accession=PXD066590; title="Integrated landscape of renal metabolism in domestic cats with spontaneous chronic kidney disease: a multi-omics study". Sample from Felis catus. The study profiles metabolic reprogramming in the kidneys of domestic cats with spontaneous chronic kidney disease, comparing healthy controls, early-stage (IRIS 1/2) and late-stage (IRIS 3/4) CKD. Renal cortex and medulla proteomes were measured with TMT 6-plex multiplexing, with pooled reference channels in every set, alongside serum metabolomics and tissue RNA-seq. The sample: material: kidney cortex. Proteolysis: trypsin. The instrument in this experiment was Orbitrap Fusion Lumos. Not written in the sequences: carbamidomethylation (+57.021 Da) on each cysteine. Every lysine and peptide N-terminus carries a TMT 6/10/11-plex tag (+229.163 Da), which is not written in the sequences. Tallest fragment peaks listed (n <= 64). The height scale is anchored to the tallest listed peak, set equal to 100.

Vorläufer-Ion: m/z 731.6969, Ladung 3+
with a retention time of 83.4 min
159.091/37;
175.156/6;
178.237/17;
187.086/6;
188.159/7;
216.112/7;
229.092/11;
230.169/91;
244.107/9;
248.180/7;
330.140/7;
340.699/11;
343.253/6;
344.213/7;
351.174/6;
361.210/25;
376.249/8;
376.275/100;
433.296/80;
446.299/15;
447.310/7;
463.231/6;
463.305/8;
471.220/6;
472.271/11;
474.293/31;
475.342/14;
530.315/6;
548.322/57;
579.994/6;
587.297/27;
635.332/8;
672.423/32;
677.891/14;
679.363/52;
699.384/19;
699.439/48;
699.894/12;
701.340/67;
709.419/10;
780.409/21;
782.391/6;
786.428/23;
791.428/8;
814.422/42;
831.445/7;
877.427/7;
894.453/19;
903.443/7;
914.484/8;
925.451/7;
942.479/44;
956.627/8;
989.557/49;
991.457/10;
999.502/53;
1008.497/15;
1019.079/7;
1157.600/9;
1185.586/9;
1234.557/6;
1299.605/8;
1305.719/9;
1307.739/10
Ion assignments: 376.28 -> y1 +K, 433.30 -> y2 +G, 548.32 -> y3 +D, 679.36 -> y4 +M, 780.41 -> y5 +T, 894.45 -> y6 +N, 1008.50 -> y7 +N, 344.21 -> b1 +N, 472.27 -> b2 +Q, 587.30 -> b3 +D, 701.34 -> b4 +N, 814.42 -> b5 +L, 942.48 -> b6 +Q, 999.50 -> b7 +G, 1185.59 -> b8 +W, 530.32 -> y3-H2O, 877.43 -> y6-NH3, 786.43 -> a5, 914.48 -> a6, 216.11 -> internal GW-CO, 229.09 -> internal NN, 244.11 -> internal GW, 330.14 -> internal NNT, 471.22 -> internal QDNL, 159.09 -> W immonium, 230.17 -> cleaved tag
Possible peptides:
  NQDNLQGWNNTMDGK, 99%
Modifications: only the fixed ones
Elemental formula: C86[13C]8H147N25[15N]2O31S
Precursor mass error: +0.1 ppm
Explained intensity: 63%
Bond coverage: 14 of 14
Protein: UMP-CMP kinase (CMPK1, A0ABI7ZKT1)
Location: 129-143